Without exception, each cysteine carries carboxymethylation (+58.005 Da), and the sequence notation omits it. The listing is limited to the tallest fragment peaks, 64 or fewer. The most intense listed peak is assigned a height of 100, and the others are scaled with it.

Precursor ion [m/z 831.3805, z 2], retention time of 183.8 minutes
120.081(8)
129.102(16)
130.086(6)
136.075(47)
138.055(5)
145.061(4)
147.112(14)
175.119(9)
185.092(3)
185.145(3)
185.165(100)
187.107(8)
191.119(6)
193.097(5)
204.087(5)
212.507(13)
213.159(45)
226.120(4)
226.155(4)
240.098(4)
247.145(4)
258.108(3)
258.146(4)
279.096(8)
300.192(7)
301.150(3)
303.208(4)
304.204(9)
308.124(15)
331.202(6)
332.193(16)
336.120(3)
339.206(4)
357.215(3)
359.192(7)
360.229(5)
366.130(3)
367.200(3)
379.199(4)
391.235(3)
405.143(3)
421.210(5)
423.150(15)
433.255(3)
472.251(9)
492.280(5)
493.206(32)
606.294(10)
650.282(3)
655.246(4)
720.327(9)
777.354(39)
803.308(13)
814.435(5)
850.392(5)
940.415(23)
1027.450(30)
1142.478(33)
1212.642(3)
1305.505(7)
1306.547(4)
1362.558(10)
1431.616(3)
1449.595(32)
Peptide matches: {"LVSGYDSYGNICGQK": "99%"}
PTMs: only the fixed ones
Precursor error: +3.7 ppm
Backbone bonds with an ion: 12 of 14
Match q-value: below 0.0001
Source protein: Choline transporter-like protein (SLC44A1, A0A8I3WAE8)
Neutral mass: 1660.746 Da
Order not fixed by the main ion series: L1-V2, G13-Q14
Peak identities: 129.102 is y1-H2O, 130.086 is y1-NH3, 136.075 is imm. Y, 145.061 is internal-SG, 147.112 is y1, 185.165 is a2, 187.107 is internal-VS, 213.159 is b2, 258.146 is y2-NH3, 279.096 is internal-YD, 300.192 is b3, 308.124 is internal-SGY, 332.193 is y3, 336.120 is internal-GYD, 339.206 is b4-H2O, 357.215 is b4, 366.130 is internal-YDS, 423.150 is internal-SGYD, 493.206 is y4, 606.294 is y5, 720.327 is y6, 777.354 is y7, 940.415 is y8, 1027.450 is y9, 1142.478 is y10, 1362.558 is y12, 1449.595 is y13

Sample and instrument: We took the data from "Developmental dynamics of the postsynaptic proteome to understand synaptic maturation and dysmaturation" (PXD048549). Species listed for the study: Callithrix jacchus and Mus musculus. The study tracks how the protein composition of the postsynaptic density changes during brain development in mice (2 to 12 weeks) and common marmosets (0 to 24 months) using label-free proteomics of purified postsynaptic density fractions. This dataset holds a single marmoset brain run, so it supports no within-dataset comparison. Sample conditions: health: normal; time: adult; extract: postsynaptic density fraction. Digestion was done with trypsin. MS instrument: Q Exactive HF-X | fragmentation: HCD.